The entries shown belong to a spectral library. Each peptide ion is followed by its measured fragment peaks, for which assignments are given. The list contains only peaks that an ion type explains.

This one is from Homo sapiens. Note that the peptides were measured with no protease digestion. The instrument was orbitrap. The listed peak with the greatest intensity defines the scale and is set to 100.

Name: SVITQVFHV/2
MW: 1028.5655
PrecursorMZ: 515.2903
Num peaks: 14
72.082 4 V immonium
86.097 48 L/I immonium
159.113 100 a(2)
187.108 35 b(2)
187.144 4 internal IT-CO
215.139 4 internal IT
255.145 29 y(2)
285.135 5 internal FH
402.215 19 y(3)
501.281 5 y(4)
612.318 6 y(5)-NH3
629.342 15 y(5)
730.389 34 y(6)
843.471 32 y(7)
Assignment confidence: 99%

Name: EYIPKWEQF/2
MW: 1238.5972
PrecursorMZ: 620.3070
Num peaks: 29
86.097 55 L/I immonium
101.071 3 Q immonium
102.056 1 a(1)
120.081 15 F immonium
136.076 4 Y immonium
159.092 1 W immonium
166.086 23 y(1)
226.155 14 internal PK
265.118 47 a(2)
275.103 15 b(2)-H2O
276.134 6 y(2)-H2O
277.119 7 y(2)-NH3
293.113 49 b(2)
294.145 6 y(2)
316.129 3 internal WE
388.187 2 b(3)-H2O
406.198 1 b(3)
412.235 12 internal PKW
541.277 18 internal PKWE
592.240 3 y(4)-NH3
609.269 4 y(4)
669.336 28 internal PKWEQ
737.362 8 y(5)
816.402 3 y(6)-H2O
817.388 25 y(6)-NH3
834.415 100 y(6)
928.457 3 b(7)-H2O
946.470 1 b(7)
947.499 11 y(7)
Assignment confidence: 99%

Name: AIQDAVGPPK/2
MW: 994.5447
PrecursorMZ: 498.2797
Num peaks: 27
70.066 10 P immonium
72.082 12 V immonium
84.045 7 Q-NH3 immonium
84.081 6 K-NH3 immonium
86.097 46 L/I immonium
101.072 18 Q immonium
127.087 1 internal GP-CO
129.102 12 y(1)-H2O
130.087 2 y(1)-NH3
147.113 5 y(1)
155.082 2 internal GP
157.134 100 a(2)
185.129 20 b(2)
244.093 3 internal QD
244.166 7 y(2)
313.188 1 b(3)
315.130 2 internal QDA
323.208 1 y(3)-H2O
341.219 34 y(3)
398.240 55 y(4)
406.220 3 y(8)++
428.215 2 b(4)
568.346 17 y(6)
683.373 45 y(7)
793.418 55 y(8)-H2O
794.406 31 y(8)-NH3
811.432 36 y(8)
Assignment confidence: 99%

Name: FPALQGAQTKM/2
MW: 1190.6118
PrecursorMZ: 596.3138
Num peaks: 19
84.081 27 K-NH3 immonium
86.097 31 L/I immonium
101.071 15 Q immonium
104.053 28 M immonium
120.081 67 F immonium
217.134 31 a(2)
245.129 32 b(2)
278.154 12 y(2)
282.181 16 internal PAL
316.166 34 b(3)
401.254 11 a(4)
429.248 13 b(4)
635.318 15 y(6)
685.361 13 b(7)
746.350 23 y(7)-NH3
763.372 13 y(7)
876.459 24 y(8)
947.503 64 y(9)
1044.550 100 y(10)
Assignment confidence: 99%